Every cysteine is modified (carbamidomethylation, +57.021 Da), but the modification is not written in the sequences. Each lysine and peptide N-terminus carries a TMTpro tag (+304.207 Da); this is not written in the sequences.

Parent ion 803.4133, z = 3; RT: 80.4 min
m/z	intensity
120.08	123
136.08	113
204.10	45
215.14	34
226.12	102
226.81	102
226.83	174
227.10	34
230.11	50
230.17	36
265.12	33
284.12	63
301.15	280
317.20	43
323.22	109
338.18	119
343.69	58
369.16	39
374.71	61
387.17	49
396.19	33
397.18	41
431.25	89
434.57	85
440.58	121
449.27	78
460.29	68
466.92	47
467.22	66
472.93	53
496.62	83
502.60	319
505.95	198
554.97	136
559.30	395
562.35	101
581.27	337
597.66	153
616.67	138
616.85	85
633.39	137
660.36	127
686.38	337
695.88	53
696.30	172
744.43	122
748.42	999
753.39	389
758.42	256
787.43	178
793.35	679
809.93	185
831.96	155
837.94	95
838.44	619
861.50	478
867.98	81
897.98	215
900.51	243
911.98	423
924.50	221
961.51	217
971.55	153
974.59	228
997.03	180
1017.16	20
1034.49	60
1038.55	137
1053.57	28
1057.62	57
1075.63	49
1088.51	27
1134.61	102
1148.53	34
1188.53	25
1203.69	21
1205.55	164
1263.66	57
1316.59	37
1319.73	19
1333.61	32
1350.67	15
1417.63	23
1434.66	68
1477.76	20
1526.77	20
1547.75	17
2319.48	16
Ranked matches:
1. GSLADILTQGNLQPN(+0.98)NEYR, 0.95
Calculated monoisotopic mass: 2407.2304 Da | Mass error: -5.1 ppm | Share of listed intensity explained: 34% | Bonds covered: 15 of 18 | Protein: Acetylornithine/succinyldiaminopimelate aminotransferase (argD, Q6MRF9) | Location: 111-129 | Organism: Bdellovibrio bacteriovorus | Stretches of unproven order: G1-S2, L12-Q13, Y18-R19
Interpreted peaks: 136.08 -> immonium Y, 338.18 -> y2, 397.18 -> y6^2, 431.25 -> b2-H2O, 449.27 -> b2, 467.22 -> y3, 562.35 -> b3, 581.27 -> y4, 633.39 -> b4, 696.30 -> y5, 748.42 -> b5, 793.35 -> y6, 861.50 -> b6, 974.59 -> b7, 1034.49 -> y8, 1057.62 -> b8-H2O, 1075.63 -> b8, 1148.53 -> y9, 1188.53 -> y10-NH3, 1203.69 -> b9, 1205.55 -> y10, 1316.59 -> y11-NH3, 1333.61 -> y11, 1417.63 -> y12-NH3, 1434.66 -> y12, 1547.75 -> y13

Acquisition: The digest was prepared with trypsin. Instrument | Orbitrap Fusion Lumos.